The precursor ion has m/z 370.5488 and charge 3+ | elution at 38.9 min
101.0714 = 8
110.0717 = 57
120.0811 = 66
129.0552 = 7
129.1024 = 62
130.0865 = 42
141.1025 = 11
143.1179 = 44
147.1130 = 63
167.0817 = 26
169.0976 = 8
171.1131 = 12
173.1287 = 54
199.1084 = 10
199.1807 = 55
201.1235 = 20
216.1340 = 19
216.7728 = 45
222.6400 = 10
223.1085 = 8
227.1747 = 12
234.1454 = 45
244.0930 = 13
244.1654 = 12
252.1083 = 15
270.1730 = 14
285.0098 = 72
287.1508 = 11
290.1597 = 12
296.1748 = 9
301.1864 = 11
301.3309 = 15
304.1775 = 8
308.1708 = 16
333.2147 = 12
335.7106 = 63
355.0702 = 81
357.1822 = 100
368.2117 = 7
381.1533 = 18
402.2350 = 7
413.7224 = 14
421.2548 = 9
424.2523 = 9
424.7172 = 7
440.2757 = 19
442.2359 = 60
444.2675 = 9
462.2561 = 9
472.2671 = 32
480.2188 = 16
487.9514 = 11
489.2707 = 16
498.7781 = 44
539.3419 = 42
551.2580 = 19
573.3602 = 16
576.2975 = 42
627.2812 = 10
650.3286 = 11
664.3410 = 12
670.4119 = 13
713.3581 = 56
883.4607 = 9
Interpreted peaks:
- y1 +K, 147.1130
- y2 +S, 234.1454
- y3 +V, 333.2147
- y4 +E, 462.2561
- y5 +N, 576.2975
- y6 +H, 713.3581
- y6²⁺, 357.1822
- y7²⁺ +I, 413.7224
- y8 +G, 883.4607
- y8²⁺, 442.2359
- y9²⁺ +L, 498.7781
- b2 +IL, 227.1747
- y1-H2O, 129.1024
- y1-NH3, 130.0865
- y2-H2O, 216.1340
- a2, 199.1807
- int(GIH), 308.1708
- int(HNE), 381.1533
- int(LGIH), 421.2548
- int(HNEV), 480.2188
- imm H, 110.0717
Best hit: ILGIHNEVSK
Reliability: 0.99
Mods: none; Calculated monoisotopic mass: 1108.6241 Da; Mass error: +0.5 ppm; Explained intensity: 46%; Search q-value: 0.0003; Source protein: Alpha-actinin-1 (Actn1, Q7TPR4); Protein positions: 568-577; Observed mass: 1108.625 Da; Peptide ends: one end was not made by the enzyme; Order not shown by the fragments: none

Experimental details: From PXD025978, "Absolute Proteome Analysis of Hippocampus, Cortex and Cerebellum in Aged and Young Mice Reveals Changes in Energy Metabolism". The sample derives from Mus musculus. The sample: strain: C57BL/10J; extract: SDS lysate, MED FASP LysC and trypsin digest. The protease here was trypsin. Fragmentation by HCD; spectra measured on Q Exactive HF.